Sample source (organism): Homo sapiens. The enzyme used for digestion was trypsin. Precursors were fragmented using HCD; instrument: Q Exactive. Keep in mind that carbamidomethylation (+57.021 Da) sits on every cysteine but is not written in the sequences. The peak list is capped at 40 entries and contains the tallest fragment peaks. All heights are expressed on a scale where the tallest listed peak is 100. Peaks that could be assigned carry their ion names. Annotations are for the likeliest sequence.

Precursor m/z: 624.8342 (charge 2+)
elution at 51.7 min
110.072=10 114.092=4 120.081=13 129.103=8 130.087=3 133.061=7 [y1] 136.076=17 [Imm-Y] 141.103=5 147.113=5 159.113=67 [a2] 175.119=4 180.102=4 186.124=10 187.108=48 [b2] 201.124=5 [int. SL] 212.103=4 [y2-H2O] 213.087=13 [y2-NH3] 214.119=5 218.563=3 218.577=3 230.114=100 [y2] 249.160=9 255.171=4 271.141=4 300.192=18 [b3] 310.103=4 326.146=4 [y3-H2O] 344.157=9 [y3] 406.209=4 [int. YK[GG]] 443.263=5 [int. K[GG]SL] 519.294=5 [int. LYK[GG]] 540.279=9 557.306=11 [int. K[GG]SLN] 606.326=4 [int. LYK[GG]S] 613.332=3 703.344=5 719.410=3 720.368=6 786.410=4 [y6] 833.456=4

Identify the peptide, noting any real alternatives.
1. SVLYK[GG]SLNPN | confident

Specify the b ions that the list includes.
b2 and b3.

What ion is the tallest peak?
The peak at m/z 230.114 belongs to y2, i.e. the last 2 residues (PN), charge 1+.

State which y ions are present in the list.
y1, y2, y3 and y6.

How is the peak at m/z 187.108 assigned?
Ion b2 is the peak at m/z 187.108: the first 2 residues (SV), charge 1+.